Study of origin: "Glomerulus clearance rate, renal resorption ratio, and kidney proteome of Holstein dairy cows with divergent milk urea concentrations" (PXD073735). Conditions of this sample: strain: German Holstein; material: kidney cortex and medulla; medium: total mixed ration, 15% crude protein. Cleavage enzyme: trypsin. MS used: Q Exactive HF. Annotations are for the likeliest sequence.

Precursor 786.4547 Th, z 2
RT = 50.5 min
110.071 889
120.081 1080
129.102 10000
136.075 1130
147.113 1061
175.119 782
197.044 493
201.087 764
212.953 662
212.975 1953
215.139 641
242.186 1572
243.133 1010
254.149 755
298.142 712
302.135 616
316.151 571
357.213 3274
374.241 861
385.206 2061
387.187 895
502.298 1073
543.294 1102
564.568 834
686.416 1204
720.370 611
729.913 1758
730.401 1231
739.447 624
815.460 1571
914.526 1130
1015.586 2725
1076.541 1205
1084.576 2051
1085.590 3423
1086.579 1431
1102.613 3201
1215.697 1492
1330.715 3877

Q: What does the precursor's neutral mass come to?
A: From (m/z − 1.00728) × 2 we get 1570.895 Da.

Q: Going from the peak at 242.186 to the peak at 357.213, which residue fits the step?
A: The difference is 115.027, which corresponds to aspartate (D), residue mass 115.027.

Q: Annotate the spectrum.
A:
- y1 +K, 147.113
- y3 +NL, 374.241
- y4 +Q, 502.298
- y6 +AL, 686.416
- y7 +E, 815.460
- y8 +V, 914.526
- y9 +T, 1015.586
- y10 +S, 1102.613
- y11 +L, 1215.697
- y12 +D, 1330.715
- y13^2 +K, 729.913
- b2 +IK, 242.186
- b3 +D, 357.213
- y1-18, 129.102
- y10-17, 1085.590
- y10-17^2, 543.294
- int. EA, 201.087
- int. DLS-18, 298.142
- int. DLS, 316.151

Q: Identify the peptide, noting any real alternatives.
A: IKDLSTVEALQNLK (high)

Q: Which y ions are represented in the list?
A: y1, y3, y4, y6, y7, y8, y9, y10, y11, y12 and y13.